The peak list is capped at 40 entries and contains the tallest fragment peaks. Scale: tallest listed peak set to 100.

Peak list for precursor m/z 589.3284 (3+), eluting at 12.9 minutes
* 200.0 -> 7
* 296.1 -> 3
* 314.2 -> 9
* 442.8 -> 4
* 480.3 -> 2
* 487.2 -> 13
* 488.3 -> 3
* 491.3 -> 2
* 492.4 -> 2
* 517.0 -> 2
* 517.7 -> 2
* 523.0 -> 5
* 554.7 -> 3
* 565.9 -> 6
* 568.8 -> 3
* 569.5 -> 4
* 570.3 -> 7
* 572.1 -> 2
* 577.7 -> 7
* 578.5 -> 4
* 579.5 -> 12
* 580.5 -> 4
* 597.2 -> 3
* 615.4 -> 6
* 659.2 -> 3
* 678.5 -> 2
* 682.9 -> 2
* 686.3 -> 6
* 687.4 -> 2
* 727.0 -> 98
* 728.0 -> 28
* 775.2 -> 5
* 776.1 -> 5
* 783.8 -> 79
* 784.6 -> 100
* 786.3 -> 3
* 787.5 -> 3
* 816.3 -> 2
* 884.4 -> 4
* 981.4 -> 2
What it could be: {"AKNPADWVVVAKPQSR": 0.99}
Mods: none | Elemental formula: C79H128N24O22 | Theoretical neutral mass: 1764.9635 Da | Precursor mass error: -0.1 ppm | Cleavages seen: 9 of 15
Annotated peaks: 727.0 = y13++, 783.8 = y14++, 487.2 = y4, 314.2 = b3, 200.0 = b2, 686.3 = y6, 615.4 = y5, 442.8 = y8++, 884.4 = y8, 488.3 = y4 M+1, 296.1 = b3-H2O, 597.2 = b6, 687.4 = y6 M+1, 981.4 = b9, 678.5 = y12++

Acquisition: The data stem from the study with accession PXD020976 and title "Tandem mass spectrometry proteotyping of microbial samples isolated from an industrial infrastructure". Microbial isolates from water of two industrial radionuclide storage pools were cultured and identified by tandem mass spectrometry proteotyping (phylopeptidomics). Each isolate proteome was analysed to determine its taxonomy, with no experimental comparison between conditions. Proteolysis: trypsin. Data were collected on LTQ Orbitrap. Expect fragment mass errors of up to 0.5 m/z.